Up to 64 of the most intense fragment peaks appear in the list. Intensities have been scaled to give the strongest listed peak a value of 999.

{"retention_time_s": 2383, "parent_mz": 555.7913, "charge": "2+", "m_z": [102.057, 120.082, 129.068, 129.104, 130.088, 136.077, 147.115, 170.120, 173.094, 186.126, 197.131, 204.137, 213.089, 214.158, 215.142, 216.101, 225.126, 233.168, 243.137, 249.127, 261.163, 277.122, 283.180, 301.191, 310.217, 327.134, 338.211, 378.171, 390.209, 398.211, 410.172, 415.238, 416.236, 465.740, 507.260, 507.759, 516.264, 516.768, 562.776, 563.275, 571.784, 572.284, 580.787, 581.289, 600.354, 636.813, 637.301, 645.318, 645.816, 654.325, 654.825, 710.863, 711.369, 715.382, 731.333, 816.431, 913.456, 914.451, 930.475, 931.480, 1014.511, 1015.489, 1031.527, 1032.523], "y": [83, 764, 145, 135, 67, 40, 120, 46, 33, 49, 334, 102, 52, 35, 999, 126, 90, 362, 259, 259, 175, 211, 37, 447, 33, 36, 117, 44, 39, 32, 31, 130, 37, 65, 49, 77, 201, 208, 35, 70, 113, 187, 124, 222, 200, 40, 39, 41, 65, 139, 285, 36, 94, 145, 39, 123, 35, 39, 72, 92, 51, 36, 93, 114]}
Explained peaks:
102.057 → imm E
120.082 → imm F
214.158 → a2
225.126 → b2-NH3
Best hit: QIVFAEM(ox)TR
ID confidence: 60%
Neutral mass: 1109.568 Da

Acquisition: Digestion of the proteins employed trypsin. Fragmentation by HCD; spectra measured on Q Exactive HF-X.